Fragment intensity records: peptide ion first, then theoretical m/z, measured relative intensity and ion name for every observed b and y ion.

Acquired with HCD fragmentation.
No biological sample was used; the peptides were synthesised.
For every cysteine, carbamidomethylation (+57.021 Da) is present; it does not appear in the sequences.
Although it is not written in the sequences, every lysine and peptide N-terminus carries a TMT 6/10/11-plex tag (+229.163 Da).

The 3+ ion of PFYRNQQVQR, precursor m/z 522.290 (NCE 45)
175.119	100	y1
303.178	14	y2
397.232	4	b4++
402.246	10	y3
454.253	8	b5++
474.291	35	b2
518.282	8	b6++
530.305	10	y4
546.289	2	y8++
582.312	10	b7++
637.355	13	b3
658.363	7	y5
772.406	13	y6
907.499	3	b5

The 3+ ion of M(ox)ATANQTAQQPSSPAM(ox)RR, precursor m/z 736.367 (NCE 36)
175.119	100	y1
323.676	17	y5++
377.206	33	b1
459.235	67	y8++
549.293	50	y4
620.328	50	b4
622.812	17	y11++
673.336	17	y12++
734.370	50	b5
829.904	67	y15++
862.429	50	b6
880.429	17	y16++
915.947	67	y17++
917.462	67	y8
963.477	83	b7
1034.514	50	b8
1162.572	33	b9

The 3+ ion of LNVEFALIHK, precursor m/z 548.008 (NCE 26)
257.171	57	y2++
313.713	26	y3++
370.255	12	y4++
376.276	35	y1
405.774	7	y5++
479.308	10	y6++
513.335	100	y2
556.366	5	b3
626.419	28	y3
633.874	17	b9++
650.385	2	y9++
685.408	21	b4
739.503	8	y4
810.540	2	y5
832.477	14	b5
903.514	40	b6
1016.598	39	b7
1129.682	21	b8

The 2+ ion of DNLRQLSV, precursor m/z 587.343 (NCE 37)
118.086	13	y1
205.118	62	y2
318.202	6	y3
345.197	75	b1
364.716	100	b4++
415.248	11	y7++
428.746	52	b5++
446.261	3	y4
459.240	69	b2
485.288	55	b6++
528.804	68	b7++
572.324	70	b3
602.362	11	y5
715.446	15	y6
728.425	18	b4
829.489	76	y7
969.568	3	b6

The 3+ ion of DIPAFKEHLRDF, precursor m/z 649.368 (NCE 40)
166.086	17	y1
281.113	2	y2
345.197	100	b1
437.214	7	y3
458.281	42	b2
550.298	7	y4
555.334	4	b3
565.852	20	b6++
587.333	3	y7++
626.371	13	b4
630.374	39	b7++
660.867	2	y8++
687.357	13	y5
696.385	2	y9++
698.903	9	b8++
744.912	21	y10++
755.445	5	b9++
773.440	5	b5
801.454	12	y11++
816.400	4	y6
1173.658	2	y7
1488.816	2	y10

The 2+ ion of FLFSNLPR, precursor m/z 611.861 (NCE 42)
175.119	53	y1
272.172	86	y2
377.239	100	b1
385.256	19	y3
490.323	85	b2
499.299	12	y4
586.331	19	y5
637.391	53	b3
724.423	51	b4
733.399	27	y6
838.466	85	b5
846.483	34	y7
951.550	10	b6